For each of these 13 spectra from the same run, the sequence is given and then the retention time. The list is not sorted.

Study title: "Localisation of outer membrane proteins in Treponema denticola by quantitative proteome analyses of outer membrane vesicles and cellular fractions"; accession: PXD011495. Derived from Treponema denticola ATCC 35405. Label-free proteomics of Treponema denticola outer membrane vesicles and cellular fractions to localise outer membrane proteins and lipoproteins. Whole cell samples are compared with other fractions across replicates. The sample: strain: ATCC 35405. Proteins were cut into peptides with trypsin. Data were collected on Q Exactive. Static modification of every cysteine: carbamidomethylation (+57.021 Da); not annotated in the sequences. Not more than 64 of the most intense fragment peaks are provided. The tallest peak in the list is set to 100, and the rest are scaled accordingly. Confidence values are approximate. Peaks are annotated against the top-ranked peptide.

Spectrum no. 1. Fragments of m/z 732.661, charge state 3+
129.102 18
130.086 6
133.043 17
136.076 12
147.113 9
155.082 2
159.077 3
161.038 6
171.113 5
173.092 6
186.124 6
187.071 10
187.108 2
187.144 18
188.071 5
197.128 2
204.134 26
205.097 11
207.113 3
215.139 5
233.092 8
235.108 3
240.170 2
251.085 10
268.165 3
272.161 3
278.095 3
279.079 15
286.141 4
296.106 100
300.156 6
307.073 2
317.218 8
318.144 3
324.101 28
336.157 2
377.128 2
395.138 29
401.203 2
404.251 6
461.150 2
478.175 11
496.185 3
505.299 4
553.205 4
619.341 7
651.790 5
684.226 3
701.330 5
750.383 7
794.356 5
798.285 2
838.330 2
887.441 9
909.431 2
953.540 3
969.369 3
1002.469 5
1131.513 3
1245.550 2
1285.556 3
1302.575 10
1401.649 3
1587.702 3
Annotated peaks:
| m/z | ion |
|---|---|
| 147.113 | y1 +K |
| 204.134 | y2 +G |
| 317.218 | y3 +L |
| 404.251 | y4 +S |
| 505.299 | y5 +T |
| 619.341 | y6 +N |
| 750.383 | y7 +M |
| 887.441 | y8 +H |
| 1002.469 | y9 +D |
| 1131.513 | y10 +E |
| 1245.550 | y11 +N |
| 1302.575 | y12 +G |
| 651.790 | y12++ |
| 1401.649 | y13 +V |
| 701.330 | y13++ |
| 1587.702 | y15 +GE |
| 794.356 | y15++ |
| 324.101 | b2 +CY |
| 395.138 | b3 +A |
| 496.185 | b4 +T |
| 129.102 | y1-H2O |
| 130.086 | y1-NH3 |
| 186.124 | y2-H2O |
| 187.108 | y2-NH3 |
| 1285.556 | y12-NH3 |
| 377.128 | b3-H2O |
| 478.175 | b4-H2O |
| 133.043 | a1 |
| 296.106 | a2 |
| 155.082 | internal AT-H2O |
| 159.077 | internal GE-CO |
| 171.113 | internal IG |
| 173.092 | internal AT |
| 187.071 | internal GE |
| 187.144 | internal TI-CO |
| 197.128 | internal TI-H2O |
| 207.113 | internal YA-CO |
| 215.139 | internal TI |
| 235.108 | internal YA |
| 272.161 | internal TIG |
| 286.141 | internal GEV |
| 300.156 | internal IGE |
| 318.144 | internal YAT-H2O |
| 336.157 | internal YAT |
| 401.203 | internal TIGE |
| 136.076 | imm Y |
Leading candidate: CYATIGEVGNEDHMNTSLGK
Conf.: 0.99
tR = 52.4 min

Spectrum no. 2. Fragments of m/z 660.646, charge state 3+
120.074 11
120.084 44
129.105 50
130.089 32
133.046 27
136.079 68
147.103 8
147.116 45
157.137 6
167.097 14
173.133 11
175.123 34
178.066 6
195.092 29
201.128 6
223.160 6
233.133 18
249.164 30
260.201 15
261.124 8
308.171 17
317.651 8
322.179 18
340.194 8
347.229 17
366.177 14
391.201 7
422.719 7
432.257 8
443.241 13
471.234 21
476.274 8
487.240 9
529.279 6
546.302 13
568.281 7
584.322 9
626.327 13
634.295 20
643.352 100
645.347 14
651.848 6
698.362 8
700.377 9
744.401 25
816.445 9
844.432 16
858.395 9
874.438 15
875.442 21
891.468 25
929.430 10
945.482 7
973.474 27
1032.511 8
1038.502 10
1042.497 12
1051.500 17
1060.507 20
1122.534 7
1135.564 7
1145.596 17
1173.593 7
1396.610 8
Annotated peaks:
| m/z | ion |
|---|---|
| 432.257 | y3 +KER |
| 546.302 | y4 +N |
| 643.352 | y5 +P |
| 322.179 | y5++ |
| 744.401 | y6 +T |
| 891.468 | y7 +F |
| 1051.500 | y8 +C |
| 1122.534 | y9 +A |
| 1396.610 | y11 +NC |
| 471.234 | b4 |
| 584.322 | b5 +I |
| 698.362 | b6 +N |
| 858.395 | b7 +C |
| 929.430 | b8 +A |
| 626.327 | y5-NH3 |
| 874.438 | y7-NH3 |
| 443.241 | a4 |
| 308.171 | internal LGH |
Leading candidate: YLGHINCACFTPNKER
Conf.: 0.99
tR = 42.8 min

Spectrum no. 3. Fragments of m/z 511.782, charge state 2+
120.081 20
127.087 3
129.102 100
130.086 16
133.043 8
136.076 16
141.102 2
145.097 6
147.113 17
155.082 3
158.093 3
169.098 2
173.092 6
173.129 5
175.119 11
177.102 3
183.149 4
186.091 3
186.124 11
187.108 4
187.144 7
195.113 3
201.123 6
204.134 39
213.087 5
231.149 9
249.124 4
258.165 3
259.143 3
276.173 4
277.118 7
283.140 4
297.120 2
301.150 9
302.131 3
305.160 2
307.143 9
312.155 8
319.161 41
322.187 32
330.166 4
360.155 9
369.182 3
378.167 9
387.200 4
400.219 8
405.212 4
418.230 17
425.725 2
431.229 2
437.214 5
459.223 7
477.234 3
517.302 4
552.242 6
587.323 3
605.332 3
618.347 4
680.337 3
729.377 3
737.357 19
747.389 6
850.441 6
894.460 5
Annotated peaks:
| m/z | ion |
|---|---|
| 147.113 | y1 +K |
| 204.134 | y2 +G |
| 319.161 | y3 +D |
| 418.230 | y4 +V |
| 517.302 | y5 +V |
| 618.347 | y6 +T |
| 747.389 | y7 +E |
| 894.460 | y8 +F |
| 276.173 | b2 +KF |
| 405.212 | b3 +E |
| 605.332 | b5 +TV |
| 129.102 | y1-H2O |
| 130.086 | y1-NH3 |
| 186.124 | y2-H2O |
| 187.108 | y2-NH3 |
| 301.150 | y3-H2O |
| 302.131 | y3-NH3 |
| 400.219 | y4-H2O |
| 729.377 | y7-H2O |
| 258.165 | b2-H2O |
| 259.143 | b2-NH3 |
| 387.200 | b3-H2O |
| 587.323 | b5-H2O |
| 312.155 | internal ETV-H2O |
| 330.166 | internal ETV |
| 360.155 | internal FET-H2O |
| 378.167 | internal FET |
| 477.234 | internal FETV |
| 120.081 | imm F |
Leading candidate: KFETVVDGK
Conf.: 0.99
tR = 29.6 min

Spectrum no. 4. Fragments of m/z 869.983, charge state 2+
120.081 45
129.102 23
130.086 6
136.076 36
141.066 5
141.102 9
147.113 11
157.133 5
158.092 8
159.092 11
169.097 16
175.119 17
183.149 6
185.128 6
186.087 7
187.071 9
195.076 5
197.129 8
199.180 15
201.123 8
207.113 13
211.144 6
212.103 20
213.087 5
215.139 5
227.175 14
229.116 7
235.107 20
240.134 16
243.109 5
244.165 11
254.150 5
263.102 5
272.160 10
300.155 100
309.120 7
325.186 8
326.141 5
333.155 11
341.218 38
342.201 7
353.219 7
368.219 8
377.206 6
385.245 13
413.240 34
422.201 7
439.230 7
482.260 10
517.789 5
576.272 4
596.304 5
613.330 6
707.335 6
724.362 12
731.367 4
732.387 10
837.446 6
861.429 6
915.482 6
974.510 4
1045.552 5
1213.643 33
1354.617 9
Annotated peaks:
| m/z | ion |
|---|---|
| 147.113 | y1 +K |
| 377.206 | y3 +TE |
| 732.387 | y6 +NQI |
| 861.429 | y7 +E |
| 974.510 | y8 +L |
| 1045.552 | y9 +A |
| 1213.643 | y11 +PA |
| 187.071 | b2 +AD |
| 300.155 | b3 +I |
| 413.240 | b4 +L |
| 129.102 | y1-H2O |
| 130.086 | y1-NH3 |
| 272.160 | a3 |
| 385.245 | a4 |
| 240.134 | internal PAA |
| 342.201 | internal DIL |
| 353.219 | internal IPAA |
| 482.260 | internal PAALE |
| 596.304 | internal PAALEN |
Leading candidate: ADILIPAALENQITEK
Conf.: 0.99
tR = 77.1 min

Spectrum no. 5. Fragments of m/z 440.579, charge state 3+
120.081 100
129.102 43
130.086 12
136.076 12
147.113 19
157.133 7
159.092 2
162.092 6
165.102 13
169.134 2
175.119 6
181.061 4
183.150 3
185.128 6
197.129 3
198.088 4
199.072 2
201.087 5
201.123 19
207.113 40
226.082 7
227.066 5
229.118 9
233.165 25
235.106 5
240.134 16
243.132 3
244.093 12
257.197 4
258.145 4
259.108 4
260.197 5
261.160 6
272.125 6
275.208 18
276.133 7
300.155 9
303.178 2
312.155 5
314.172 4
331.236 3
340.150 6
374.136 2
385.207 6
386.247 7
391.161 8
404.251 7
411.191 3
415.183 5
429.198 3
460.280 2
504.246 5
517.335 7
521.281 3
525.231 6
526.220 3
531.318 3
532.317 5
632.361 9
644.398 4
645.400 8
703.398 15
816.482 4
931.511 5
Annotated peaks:
| m/z | ion |
|---|---|
| 147.113 | y1 +K |
| 275.208 | y2 +K |
| 404.251 | y3 +E |
| 517.335 | y4 +I |
| 632.361 | y5 +D |
| 703.398 | y6 +A |
| 816.482 | y7 +I |
| 931.511 | y8 +D |
| 261.160 | b2 +LF |
| 504.246 | b4 +QD |
| 129.102 | y1-H2O |
| 130.086 | y1-NH3 |
| 257.197 | y2-H2O |
| 521.281 | y9-H2O++ |
| 233.165 | a2 |
| 157.133 | internal IA-CO |
| 185.128 | internal IA |
| 201.123 | internal DI-CO |
| 229.118 | internal DI |
| 240.134 | internal EK-H2O |
| 243.132 | internal IE |
| 244.093 | internal QD |
| 258.145 | internal EK |
| 276.133 | internal FQ |
| 300.155 | internal DIA |
| 391.161 | internal FQD |
| 415.183 | internal DIAD |
| 429.198 | internal ADIE |
| 120.081 | imm F |
Leading candidate: LFQDIADIEKK
Conf.: 0.99
tR = 57.5 min

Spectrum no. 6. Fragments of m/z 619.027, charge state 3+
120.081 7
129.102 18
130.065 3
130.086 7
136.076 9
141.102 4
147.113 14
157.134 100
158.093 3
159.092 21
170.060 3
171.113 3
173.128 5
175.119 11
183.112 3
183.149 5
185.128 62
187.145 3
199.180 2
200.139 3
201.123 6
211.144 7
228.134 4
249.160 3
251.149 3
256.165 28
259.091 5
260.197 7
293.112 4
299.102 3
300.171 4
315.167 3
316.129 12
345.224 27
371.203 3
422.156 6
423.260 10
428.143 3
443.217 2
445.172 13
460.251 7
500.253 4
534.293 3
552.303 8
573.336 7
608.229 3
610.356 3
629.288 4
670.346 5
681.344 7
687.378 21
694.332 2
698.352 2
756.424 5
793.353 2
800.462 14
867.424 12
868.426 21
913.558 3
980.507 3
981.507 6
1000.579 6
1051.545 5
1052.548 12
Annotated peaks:
| m/z | ion |
|---|---|
| 175.119 | y1 +R |
| 345.224 | y3 +GL |
| 460.251 | y4 +D |
| 573.336 | y5 +L |
| 687.378 | y6 +N |
| 800.462 | y7 +L |
| 1000.579 | y9 +SL |
| 315.167 | b3 +GKE |
| 756.424 | b8 |
| 158.093 | y1-NH3 |
| 670.346 | y6-NH3 |
| 610.356 | b6-H2O |
Leading candidate: GKEVTIGAVSLLNLDGLR
Conf.: 0.99
tR = 76.9 min

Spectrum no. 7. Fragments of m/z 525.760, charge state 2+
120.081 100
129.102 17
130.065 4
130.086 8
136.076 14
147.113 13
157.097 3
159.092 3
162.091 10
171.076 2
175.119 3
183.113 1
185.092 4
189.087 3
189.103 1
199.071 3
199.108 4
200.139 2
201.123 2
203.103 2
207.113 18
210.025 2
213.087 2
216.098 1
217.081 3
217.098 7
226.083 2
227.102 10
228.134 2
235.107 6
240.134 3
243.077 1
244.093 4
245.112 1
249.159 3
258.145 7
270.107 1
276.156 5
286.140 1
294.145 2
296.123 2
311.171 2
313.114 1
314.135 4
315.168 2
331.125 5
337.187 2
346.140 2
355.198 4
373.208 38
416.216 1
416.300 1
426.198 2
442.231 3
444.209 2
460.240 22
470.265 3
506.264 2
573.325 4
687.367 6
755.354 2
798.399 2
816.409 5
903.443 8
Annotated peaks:
| m/z | ion |
|---|---|
| 147.113 | y1 +K |
| 276.156 | y2 +E |
| 373.208 | y3 +P |
| 460.240 | y4 +S |
| 573.325 | y5 +I |
| 687.367 | y6 +N |
| 816.409 | y7 +E |
| 903.443 | y8 +S |
| 235.107 | b2 +FS |
| 129.102 | y1-H2O |
| 130.086 | y1-NH3 |
| 258.145 | y2-H2O |
| 355.198 | y3-H2O |
| 442.231 | y4-H2O |
| 798.399 | y7-H2O |
| 217.098 | b2-H2O |
| 346.140 | b3-H2O |
| 207.113 | a2 |
| 157.097 | internal SP-CO |
| 183.113 | internal IS-H2O |
| 185.092 | internal SP |
| 189.087 | internal SE-CO |
| 199.071 | internal SE-H2O |
| 199.108 | internal PE-CO |
| 200.139 | internal NI-CO |
| 201.123 | internal IS |
| 216.098 | internal EN-CO |
| 217.081 | internal SE |
| 226.083 | internal EN-H2O |
| 227.102 | internal PE |
| 228.134 | internal NI |
| 244.093 | internal EN |
| 296.123 | internal SPE-H2O |
| 313.114 | internal SEN-H2O |
| 314.135 | internal SPE |
| 315.168 | internal NIS |
| 331.125 | internal SEN |
| 444.209 | internal SENI |
| 120.081 | imm F |
Leading candidate: FSENISPEK
Conf.: 0.99
tR = 35.3 min

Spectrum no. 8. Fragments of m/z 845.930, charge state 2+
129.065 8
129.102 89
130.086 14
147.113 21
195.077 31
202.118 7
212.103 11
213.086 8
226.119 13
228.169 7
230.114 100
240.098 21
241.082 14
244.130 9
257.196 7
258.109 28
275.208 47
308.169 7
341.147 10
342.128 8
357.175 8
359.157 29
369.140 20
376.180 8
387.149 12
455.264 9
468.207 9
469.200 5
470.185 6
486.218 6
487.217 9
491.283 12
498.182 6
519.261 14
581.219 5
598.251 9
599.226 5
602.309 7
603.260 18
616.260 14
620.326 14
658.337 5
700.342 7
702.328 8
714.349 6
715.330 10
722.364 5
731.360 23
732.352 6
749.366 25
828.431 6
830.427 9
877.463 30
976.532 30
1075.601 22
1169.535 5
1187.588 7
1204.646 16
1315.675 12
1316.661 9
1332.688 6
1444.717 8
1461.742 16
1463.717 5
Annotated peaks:
| m/z | ion |
|---|---|
| 147.113 | y1 +K |
| 275.208 | y2 +K |
| 491.283 | y4 +TD |
| 620.326 | y5 +E |
| 749.366 | y6 +E |
| 877.463 | y7 +K |
| 976.532 | y8 +V |
| 1075.601 | y9 +V |
| 1204.646 | y10 +E |
| 1461.742 | y12 +EQ |
| 230.114 | b2 +TQ |
| 359.157 | b3 +E |
| 487.217 | b4 +Q |
| 616.260 | b5 +E |
| 715.330 | b6 +V |
| 129.102 | y1-H2O |
| 130.086 | y1-NH3 |
| 257.196 | y2-H2O |
| 731.360 | y6-H2O |
| 1315.675 | y11-NH3 |
| 658.337 | y11-NH3++ |
| 1444.717 | y12-NH3 |
| 722.364 | y12-H2O++ |
| 212.103 | b2-H2O |
| 213.086 | b2-NH3 |
| 341.147 | b3-H2O |
| 342.128 | b3-NH3 |
| 469.200 | b4-H2O |
| 470.185 | b4-NH3 |
| 598.251 | b5-H2O |
| 599.226 | b5-NH3 |
| 202.118 | a2 |
| 228.169 | internal VK |
| 240.098 | internal QE-H2O |
| 244.130 | internal DK |
| 258.109 | internal QE |
| 357.175 | internal QEV |
| 369.140 | internal EQE-H2O |
| 387.149 | internal EQE |
| 486.218 | internal EQEV |
Leading candidate: TQEQEVVKEETDKK
Conf.: 0.99
tR = 23.8 min

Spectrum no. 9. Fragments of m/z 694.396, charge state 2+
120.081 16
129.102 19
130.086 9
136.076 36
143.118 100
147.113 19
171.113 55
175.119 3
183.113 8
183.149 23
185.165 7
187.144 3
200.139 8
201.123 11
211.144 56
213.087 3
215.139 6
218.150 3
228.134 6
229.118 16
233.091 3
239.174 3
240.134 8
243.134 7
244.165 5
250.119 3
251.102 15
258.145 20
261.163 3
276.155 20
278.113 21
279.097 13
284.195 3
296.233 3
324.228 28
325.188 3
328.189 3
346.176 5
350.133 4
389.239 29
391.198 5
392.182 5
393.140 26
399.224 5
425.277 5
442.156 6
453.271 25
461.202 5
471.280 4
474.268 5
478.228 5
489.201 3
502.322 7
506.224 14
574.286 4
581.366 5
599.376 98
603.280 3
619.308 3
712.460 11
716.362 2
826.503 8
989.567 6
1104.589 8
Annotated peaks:
| m/z | ion |
|---|---|
| 147.113 | y1 +K |
| 276.155 | y2 +E |
| 389.239 | y3 +I |
| 502.322 | y4 +L |
| 599.376 | y5 +P |
| 712.460 | y6 +I |
| 826.503 | y7 +N |
| 989.567 | y8 +Y |
| 1104.589 | y9 +D |
| 171.113 | b2 +AV |
| 284.195 | b3 +I |
| 399.224 | b4 +D |
| 129.102 | y1-H2O |
| 130.086 | y1-NH3 |
| 258.145 | y2-H2O |
| 581.366 | y5-H2O |
| 143.118 | a2 |
| 183.149 | internal IP-CO |
| 200.139 | internal NI-CO |
| 201.123 | internal ID-CO |
| 211.144 | internal IP |
| 215.139 | internal IE-CO |
| 228.134 | internal NI |
| 229.118 | internal ID |
| 243.134 | internal IE |
| 250.119 | internal YN-CO |
| 251.102 | internal DY-CO |
| 278.113 | internal YN |
| 279.097 | internal DY |
| 324.228 | internal IPL |
| 325.188 | internal NIP |
| 328.189 | internal VID |
| 391.198 | internal YNI |
| 392.182 | internal IDY |
| 393.140 | internal DYN |
| 453.271 | internal PLIE |
| 506.224 | internal IDYN |
| 136.076 | imm Y |
Leading candidate: AVIDYNIPLIEK
Conf.: 0.99
tR = 75.9 min

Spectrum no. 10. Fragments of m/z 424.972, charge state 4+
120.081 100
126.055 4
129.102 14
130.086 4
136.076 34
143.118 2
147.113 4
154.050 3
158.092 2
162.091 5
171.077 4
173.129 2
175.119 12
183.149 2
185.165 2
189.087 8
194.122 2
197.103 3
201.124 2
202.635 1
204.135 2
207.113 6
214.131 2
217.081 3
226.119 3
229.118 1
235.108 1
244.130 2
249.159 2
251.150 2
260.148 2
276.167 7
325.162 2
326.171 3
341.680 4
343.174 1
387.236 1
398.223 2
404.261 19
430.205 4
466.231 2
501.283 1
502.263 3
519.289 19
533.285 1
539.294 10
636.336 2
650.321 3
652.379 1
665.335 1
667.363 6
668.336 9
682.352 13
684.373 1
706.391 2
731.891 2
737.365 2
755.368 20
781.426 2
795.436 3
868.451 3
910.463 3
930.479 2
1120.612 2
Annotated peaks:
| m/z | ion |
|---|---|
| 175.119 | y1 +R |
| 276.167 | y2 +T |
| 404.261 | y3 +K |
| 202.635 | y3++ |
| 519.289 | y4 +D |
| 260.148 | y4++ |
| 682.352 | y5 +Y |
| 341.680 | y5++ |
| 795.436 | y6 +L |
| 398.223 | y6++ |
| 910.463 | y7 +D |
| 667.363 | y11++ |
| 731.891 | y12++ +E |
| 235.108 | b2 +FS |
| 158.092 | y1-NH3 |
| 387.236 | y3-NH3 |
| 194.122 | y3-NH3++ |
| 501.283 | y4-H2O |
| 502.263 | y4-NH3 |
| 207.113 | a2 |
| 189.087 | internal SE-CO |
| 201.124 | internal LD-CO |
| 214.131 | internal GR |
| 217.081 | internal SE |
| 229.118 | internal LD |
| 244.130 | internal DK |
| 325.162 | internal EGR-H2O |
| 326.171 | internal PLD |
| 343.174 | internal EGR |
| 430.205 | internal SEGR |
| 120.081 | imm F |
| 136.076 | imm Y |
Leading candidate: FSEGRPLDLYDKTR
Conf.: 0.99
tR = 46.2 min

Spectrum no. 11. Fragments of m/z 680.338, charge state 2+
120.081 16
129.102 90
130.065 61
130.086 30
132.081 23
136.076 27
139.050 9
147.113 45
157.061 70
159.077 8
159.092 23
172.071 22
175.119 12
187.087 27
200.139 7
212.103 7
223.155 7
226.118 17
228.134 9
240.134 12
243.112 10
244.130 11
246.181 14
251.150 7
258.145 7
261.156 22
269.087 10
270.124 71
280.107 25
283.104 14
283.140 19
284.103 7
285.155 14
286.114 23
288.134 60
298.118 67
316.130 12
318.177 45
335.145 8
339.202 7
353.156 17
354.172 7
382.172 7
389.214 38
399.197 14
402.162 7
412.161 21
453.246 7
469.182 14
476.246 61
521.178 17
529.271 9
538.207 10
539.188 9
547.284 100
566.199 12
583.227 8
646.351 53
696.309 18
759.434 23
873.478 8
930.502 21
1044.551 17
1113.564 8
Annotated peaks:
| m/z | ion |
|---|---|
| 147.113 | y1 +K |
| 261.156 | y2 +N |
| 318.177 | y3 +G |
| 389.214 | y4 +A |
| 476.246 | y5 +S |
| 547.284 | y6 +A |
| 646.351 | y7 +V |
| 759.434 | y8 +L |
| 873.478 | y9 +N |
| 930.502 | y10 +G |
| 1044.551 | y11 +N |
| 316.130 | b2 +EW |
| 129.102 | y1-H2O |
| 130.086 | y1-NH3 |
| 244.130 | y2-NH3 |
| 529.271 | y6-H2O |
| 298.118 | b2-H2O |
| 412.161 | b3-H2O |
| 469.182 | b4-H2O |
| 583.227 | b5-H2O |
| 696.309 | b6-H2O |
| 288.134 | a2 |
| 159.077 | internal AS |
| 172.071 | internal NG |
| 200.139 | internal NL-CO |
| 228.134 | internal NL |
| 240.134 | internal VAS-H2O |
| 258.145 | internal VAS |
| 285.155 | internal GNL |
| 286.114 | internal NGN |
| 399.197 | internal NGNL |
| 159.092 | imm W |
Leading candidate: EWNGNLVASAGNK
Conf.: 0.99
tR = 46.6 min

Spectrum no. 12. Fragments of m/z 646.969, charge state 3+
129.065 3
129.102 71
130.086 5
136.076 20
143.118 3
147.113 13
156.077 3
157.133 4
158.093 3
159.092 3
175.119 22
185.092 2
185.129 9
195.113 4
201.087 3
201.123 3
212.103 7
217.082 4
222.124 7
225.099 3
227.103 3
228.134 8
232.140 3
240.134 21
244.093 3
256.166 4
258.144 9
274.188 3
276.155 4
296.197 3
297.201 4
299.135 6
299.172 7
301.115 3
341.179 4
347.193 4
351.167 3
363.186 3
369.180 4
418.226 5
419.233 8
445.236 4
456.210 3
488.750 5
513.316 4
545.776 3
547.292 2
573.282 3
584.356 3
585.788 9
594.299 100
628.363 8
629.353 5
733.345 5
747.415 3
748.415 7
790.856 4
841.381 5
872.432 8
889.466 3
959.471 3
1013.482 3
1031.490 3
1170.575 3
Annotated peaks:
| m/z | ion |
|---|---|
| 175.119 | y1 +R |
| 889.466 | y7 |
| 445.236 | y7++ |
| 488.750 | y8++ +S |
| 545.776 | y9++ +N |
| 594.299 | y10++ +P |
| 733.345 | y12++ +YD |
| 790.856 | y13++ +D |
| 841.381 | y14++ +T |
| 258.144 | b2 +EK |
| 158.093 | y1-NH3 |
| 872.432 | y7-NH3 |
| 959.471 | y8-NH3 |
| 1170.575 | y10-NH3 |
| 585.788 | y10-NH3++ |
| 240.134 | b2-H2O |
| 341.179 | b3-H2O |
| 456.210 | b4-H2O |
| 185.092 | internal SP |
| 212.103 | internal PN |
| 217.082 | internal TD |
| 244.093 | internal NE |
| 299.135 | internal PNS |
| 136.076 | imm Y |
Leading candidate: EKTDYDPNSPANEFRR
Conf.: 0.99
tR = 34.4 min

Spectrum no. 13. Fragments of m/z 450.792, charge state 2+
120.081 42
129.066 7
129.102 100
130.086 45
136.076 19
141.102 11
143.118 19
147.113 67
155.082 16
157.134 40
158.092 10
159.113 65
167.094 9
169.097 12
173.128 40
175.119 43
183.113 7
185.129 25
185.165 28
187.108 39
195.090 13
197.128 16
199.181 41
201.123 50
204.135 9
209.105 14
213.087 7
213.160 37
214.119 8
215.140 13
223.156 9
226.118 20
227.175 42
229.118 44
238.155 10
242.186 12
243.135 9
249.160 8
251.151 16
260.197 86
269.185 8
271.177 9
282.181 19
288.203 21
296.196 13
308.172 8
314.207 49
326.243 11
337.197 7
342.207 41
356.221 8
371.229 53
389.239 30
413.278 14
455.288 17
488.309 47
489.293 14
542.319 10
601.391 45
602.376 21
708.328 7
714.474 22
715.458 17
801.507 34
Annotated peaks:
| m/z | ion |
|---|---|
| 147.113 | y1 +K |
| 260.197 | y2 +L |
| 389.239 | y3 +E |
| 488.309 | y4 +V |
| 601.391 | y5 +L |
| 714.474 | y6 +L |
| 801.507 | y7 +S |
| 187.108 | b2 +VS |
| 413.278 | b4 +LL |
| 129.102 | y1-H2O |
| 130.086 | y1-NH3 |
| 242.186 | y2-H2O |
| 371.229 | y3-H2O |
| 169.097 | b2-H2O |
| 282.181 | b3-H2O |
| 159.113 | a2 |
| 296.196 | internal SLL-H2O |
| 314.207 | internal SLL |
| 326.243 | internal LLV |
| 455.288 | internal LLVE |
Leading candidate: VSLLVELK
Conf.: 0.99
tR = 68.2 min